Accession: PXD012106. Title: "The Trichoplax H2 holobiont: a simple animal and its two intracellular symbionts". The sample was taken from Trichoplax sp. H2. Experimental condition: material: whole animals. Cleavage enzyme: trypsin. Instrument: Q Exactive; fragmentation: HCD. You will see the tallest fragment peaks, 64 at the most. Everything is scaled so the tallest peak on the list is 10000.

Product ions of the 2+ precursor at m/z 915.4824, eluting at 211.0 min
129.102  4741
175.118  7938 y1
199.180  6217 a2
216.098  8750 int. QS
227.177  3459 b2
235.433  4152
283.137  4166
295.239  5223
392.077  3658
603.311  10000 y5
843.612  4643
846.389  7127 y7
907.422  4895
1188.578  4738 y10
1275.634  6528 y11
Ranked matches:
  LLQSLSQTLENPTTER [probable, 90%]
Share of listed intensity explained: 63%; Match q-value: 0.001; Protein match: FERM domain-containing protein (TRIADDRAFT_19795, B3RHY4); Residues: 2142-2157; Measured neutral mass: 1828.950 Da